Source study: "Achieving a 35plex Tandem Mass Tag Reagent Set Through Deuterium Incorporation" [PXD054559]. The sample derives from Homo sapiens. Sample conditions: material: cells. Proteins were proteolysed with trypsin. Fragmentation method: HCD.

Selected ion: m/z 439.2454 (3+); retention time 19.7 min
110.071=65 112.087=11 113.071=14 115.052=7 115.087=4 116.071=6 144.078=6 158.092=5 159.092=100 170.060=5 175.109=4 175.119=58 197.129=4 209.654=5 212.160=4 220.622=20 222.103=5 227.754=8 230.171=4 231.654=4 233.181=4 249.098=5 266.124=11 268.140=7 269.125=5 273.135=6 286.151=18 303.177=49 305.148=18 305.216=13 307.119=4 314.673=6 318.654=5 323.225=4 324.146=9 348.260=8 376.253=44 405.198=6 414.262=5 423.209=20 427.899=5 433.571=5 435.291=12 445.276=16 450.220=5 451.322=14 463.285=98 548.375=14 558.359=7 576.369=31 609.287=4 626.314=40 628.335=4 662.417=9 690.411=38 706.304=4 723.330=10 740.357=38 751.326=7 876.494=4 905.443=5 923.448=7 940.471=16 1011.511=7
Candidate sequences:
1) (tmtpro)-ASLNWHQR | 0.99
PTMs: a TMTpro tag on the N-terminus | Molecular formula: C52[13C]7H91N17[15N]2O15 | Monoisotopic mass: 1314.7118 Da | Bonds covered: 7 of 7 | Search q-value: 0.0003 | Source protein: Zinc finger protein 692 (ZNF692, Q9BU19) | Location: 430-437 | Taxon: Homo sapiens | Observed mass: 1314.714 Da | Order taken from the database: none
Assignments: 110.071 (imm. H) | 112.087 (imm. R-17) | 158.092 (y1-17) | 159.092 (imm. W) | 175.119 (y1) | 220.622 (y3^2) | 266.124 (int HQ) | 286.151 (y2-17) | 303.177 (y2) | 305.148 (y4-17^2) | 305.216 (cleaved tag) | 324.146 (int WH) | 348.260 (a1) | 376.253 (b1) | 423.209 (y3-17) | 433.571 (prec-17^3) | 435.291 (a2) | 445.276 (b2-18) | 463.285 (b2) | 548.375 (a3) | 558.359 (b3-18) | 576.369 (b3) | 609.287 (y4-17) | 626.314 (y4) | 662.417 (a4) | 690.411 (b4) | 723.330 (y5-17) | 740.357 (y5) | 876.494 (b5) | 923.448 (y7-17) | 940.471 (y7)